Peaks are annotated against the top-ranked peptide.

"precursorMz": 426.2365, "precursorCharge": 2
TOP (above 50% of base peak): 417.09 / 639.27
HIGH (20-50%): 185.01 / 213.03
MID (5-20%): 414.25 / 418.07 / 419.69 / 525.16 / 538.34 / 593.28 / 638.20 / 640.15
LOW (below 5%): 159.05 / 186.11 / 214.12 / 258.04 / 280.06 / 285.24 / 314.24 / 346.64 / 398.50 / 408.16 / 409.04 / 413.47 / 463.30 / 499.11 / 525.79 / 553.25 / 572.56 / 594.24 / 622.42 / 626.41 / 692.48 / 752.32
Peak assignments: y5 (639.27); precursor-H2O++ (417.09); a2 (185.01); b2 (213.03); y5 M+1 (640.15); y4 (538.34); y6 (752.32); b3 (314.24)
Top hit: VITEEEK[+4.0251], secure, 98%
Molecular formula: C36H58[2H]4N8O15
Explained intensity: 73%
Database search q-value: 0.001
Precursor neutral mass: 850.458 Da
Order not fixed by the main ion series: E4-K7

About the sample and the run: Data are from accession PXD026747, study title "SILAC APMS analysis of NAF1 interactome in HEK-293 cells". Sample from Homo sapiens. Sample details: strain: Flp-In T-REx 293; material: cells; time: 3 h induction. Cleavage enzyme: trypsin. MS instrument: LTQ Orbitrap Elite. MS2 resolution: low (0.5 m/z tolerance).